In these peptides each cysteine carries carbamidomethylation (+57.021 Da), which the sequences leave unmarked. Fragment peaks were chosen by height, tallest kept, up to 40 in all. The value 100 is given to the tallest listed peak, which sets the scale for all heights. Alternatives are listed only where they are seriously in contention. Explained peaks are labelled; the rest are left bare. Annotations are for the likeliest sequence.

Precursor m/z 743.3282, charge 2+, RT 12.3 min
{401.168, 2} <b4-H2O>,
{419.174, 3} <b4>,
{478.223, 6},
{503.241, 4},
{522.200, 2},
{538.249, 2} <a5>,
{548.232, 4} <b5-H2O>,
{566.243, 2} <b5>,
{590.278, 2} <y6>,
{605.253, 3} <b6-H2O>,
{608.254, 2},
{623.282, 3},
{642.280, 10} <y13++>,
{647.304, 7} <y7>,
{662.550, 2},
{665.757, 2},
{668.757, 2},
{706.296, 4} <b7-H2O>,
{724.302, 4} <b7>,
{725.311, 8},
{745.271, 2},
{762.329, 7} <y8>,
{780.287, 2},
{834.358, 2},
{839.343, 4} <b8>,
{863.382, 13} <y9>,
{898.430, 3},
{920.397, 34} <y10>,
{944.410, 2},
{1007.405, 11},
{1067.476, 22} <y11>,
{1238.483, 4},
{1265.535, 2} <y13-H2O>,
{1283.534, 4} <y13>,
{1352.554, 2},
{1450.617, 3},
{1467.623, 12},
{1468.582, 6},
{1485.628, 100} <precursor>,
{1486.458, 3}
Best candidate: TTSEFGTN(deam)GSEAAGR
Match confidence: secure, 99%
Elemental formula: C59H92N18O27; Precursor error: +2.6 ppm; Matched intensity: 74%; Bonds covered: 7 of 14; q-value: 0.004

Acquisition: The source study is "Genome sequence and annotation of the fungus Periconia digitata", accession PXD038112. Biological source: Periconia digitata. Conditions of this sample: strain: Y3 (CNCM I-4278); material: mycelium. The peptides come from proteins digested with trypsin. Tandem mass spectra were obtained on timsTOF Pro.